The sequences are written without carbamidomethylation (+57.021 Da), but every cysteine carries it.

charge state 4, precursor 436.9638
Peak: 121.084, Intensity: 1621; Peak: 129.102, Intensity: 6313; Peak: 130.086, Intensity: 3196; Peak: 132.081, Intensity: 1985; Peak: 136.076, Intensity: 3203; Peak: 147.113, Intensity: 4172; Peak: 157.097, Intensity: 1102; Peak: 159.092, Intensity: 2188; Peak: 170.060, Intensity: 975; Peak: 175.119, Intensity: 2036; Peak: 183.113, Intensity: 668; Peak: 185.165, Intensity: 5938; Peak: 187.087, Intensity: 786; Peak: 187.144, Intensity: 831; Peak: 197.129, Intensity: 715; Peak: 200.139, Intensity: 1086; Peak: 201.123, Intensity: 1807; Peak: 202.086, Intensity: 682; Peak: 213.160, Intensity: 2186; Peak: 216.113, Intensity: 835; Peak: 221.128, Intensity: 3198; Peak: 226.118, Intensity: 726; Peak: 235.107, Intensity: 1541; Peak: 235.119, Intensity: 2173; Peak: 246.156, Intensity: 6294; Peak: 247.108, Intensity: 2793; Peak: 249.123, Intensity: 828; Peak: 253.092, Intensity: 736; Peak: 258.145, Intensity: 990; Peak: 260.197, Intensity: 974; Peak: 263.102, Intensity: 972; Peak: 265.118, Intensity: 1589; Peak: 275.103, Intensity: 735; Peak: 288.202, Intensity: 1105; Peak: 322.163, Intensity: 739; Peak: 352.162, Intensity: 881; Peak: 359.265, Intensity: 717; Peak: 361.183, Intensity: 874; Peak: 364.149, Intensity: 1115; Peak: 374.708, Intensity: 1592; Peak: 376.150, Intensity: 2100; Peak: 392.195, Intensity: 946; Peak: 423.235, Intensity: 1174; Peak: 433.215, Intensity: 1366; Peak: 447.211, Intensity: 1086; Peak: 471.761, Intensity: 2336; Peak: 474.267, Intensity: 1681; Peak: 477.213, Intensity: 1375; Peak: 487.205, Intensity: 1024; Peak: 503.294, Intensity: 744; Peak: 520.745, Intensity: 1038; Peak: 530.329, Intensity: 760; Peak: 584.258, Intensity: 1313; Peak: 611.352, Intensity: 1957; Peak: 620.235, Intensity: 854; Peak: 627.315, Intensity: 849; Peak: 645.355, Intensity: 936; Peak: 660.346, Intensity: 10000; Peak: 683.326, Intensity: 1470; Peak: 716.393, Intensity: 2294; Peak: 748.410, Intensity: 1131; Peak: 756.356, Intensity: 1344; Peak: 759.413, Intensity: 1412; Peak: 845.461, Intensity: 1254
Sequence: EYTFDFPPHHDVIK (confident, 99%)
Theoretical neutral mass: 1743.8257 Da | Error: +0.2 ppm | Bonds covered: 7 of 13 | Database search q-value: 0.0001 | Order taken from the database: E1-F6, H10-D11
Peak identities:
* 147.11 = y1
* 260.20 = y2
* 359.27 = y3
* 611.35 = y5
* 748.41 = y6
* 374.71 = y6++
* 845.46 = y7
* 423.24 = y7++
* 471.76 = y8++
* 129.10 = y1-H2O
* 130.09 = y1-NH3
* 275.10 = b2-H2O
* 376.15 = b3-H2O
* 265.12 = a2
* 352.16 = int. HDV
* 364.15 = int. TFD
* 487.21 = int. PHHD
* 584.26 = int. PPHHD
* 683.33 = int. PPHHDV
* 136.08 = imm(Y)

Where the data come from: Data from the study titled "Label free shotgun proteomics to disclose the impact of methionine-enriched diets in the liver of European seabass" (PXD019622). The sample was obtained from Dicentrarchus labrax. Conditions of this sample: material: liver; time: 85 days of feeding. Proteins were proteolysed with trypsin. Spectrometer: Q Exactive.